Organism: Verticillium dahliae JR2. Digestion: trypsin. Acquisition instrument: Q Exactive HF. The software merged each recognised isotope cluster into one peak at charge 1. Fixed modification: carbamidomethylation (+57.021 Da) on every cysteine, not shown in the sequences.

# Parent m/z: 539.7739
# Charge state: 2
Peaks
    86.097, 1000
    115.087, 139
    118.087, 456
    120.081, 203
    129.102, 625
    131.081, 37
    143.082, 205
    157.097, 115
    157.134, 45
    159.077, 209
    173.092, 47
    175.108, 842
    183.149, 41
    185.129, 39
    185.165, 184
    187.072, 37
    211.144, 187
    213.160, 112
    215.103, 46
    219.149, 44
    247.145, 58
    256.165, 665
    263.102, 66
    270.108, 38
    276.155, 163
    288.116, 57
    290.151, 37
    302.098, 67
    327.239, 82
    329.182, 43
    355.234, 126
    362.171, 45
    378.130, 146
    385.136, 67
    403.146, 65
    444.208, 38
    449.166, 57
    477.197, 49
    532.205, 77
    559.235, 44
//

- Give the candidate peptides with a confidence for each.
  AAIVFDDATGV
Est. probability: 0.99

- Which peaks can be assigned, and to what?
  - 86.097: L/I immonium
- 115.087: a2
- 118.087: y1
- 120.081: F immonium
- 131.081: int(TG-CO)
- 143.082: b2
- 157.097: y2-H2O
- 157.134: int(AI-CO)
- 159.077: int(TG)
- 173.092: int(AT)
- 175.108: y2
- 185.129: int(AI)
- 185.165: int(IV-CO)
- 187.072: int(DA)
- 213.160: int(IV)
- 219.149: int(VF-CO)
- 247.145: int(VF)
- 256.165: b3
- 263.102: int(FD)
- 270.108: int(DAT-H2O)
- 276.155: y3
- 288.116: int(DAT)
- 302.098: int(DDA)
- 327.239: a4
- 329.182: y4-H2O
- 355.234: b4
- 362.171: int(VFD)
- 378.130: int(FDD)
- 403.146: int(DDAT)
- 444.208: y5-H2O
- 449.166: int(FDDA)
- 477.197: int(VFDD)
- 559.235: y6-H2O

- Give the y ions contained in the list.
  y1, y2 and y3.